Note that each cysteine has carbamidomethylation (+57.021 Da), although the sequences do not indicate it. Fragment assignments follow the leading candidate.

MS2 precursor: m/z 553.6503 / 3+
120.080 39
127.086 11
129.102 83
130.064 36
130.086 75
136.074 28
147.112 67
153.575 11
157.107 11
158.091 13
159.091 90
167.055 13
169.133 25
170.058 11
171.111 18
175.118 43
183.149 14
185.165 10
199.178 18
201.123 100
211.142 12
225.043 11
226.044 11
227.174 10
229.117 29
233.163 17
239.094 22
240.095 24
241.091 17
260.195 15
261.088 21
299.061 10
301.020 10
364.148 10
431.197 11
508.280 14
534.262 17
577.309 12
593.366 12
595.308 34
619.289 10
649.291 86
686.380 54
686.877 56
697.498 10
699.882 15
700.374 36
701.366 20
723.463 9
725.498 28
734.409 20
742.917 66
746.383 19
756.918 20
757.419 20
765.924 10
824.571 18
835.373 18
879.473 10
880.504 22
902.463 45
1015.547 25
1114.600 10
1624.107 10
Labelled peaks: 159.091 = Imm-W, 649.291 = b(5), 129.102 = y(1)-H2O, 130.086 = y(1)-NH3, 147.112 = y(1), 742.917 = y(12)-H2O^2+, 120.080 = Imm-F, 700.374 = b(11)^2+, 595.308 = b(9)^2+, 725.498 = y(6), 757.419 = b(12)^2+ isotope, 756.918 = b(12)^2+, 824.571 = y(7), 835.373 = b(6), 534.262 = b(4), 260.195 = y(2)
Putative peptide: RTFEDWVVRPLLK
Est. probability: 99%
PTMs: none | Chemical formula: C78H123N21O19 | Calculated mass: 1657.9304 Da | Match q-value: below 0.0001 | From protein: Cation efflux system protein CzcA (czcA, A0A0K2GDU9) | Position in protein: 164-176 | Taxon: Nitrospira moscoviensis | Measured neutral mass: 1657.929 Da | Order not shown by the fragments: R1-E4, V8-R9, P10-L11

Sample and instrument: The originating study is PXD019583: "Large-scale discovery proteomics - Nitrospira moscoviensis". Biological source: Nitrospira moscoviensis. Recorded for this sample: run type: fraction series; strain: M-1; genome: NZ_CP011801.1; material: cells; medium: NOB mineral salts medium with nitrite; setting: membrane bioreactor, steady state; extract: soluble protein fraction, high pH reversed-phase fractionated; fraction: high pH fraction 8. Protease used: trypsin. The instrument in this experiment was Q Exactive.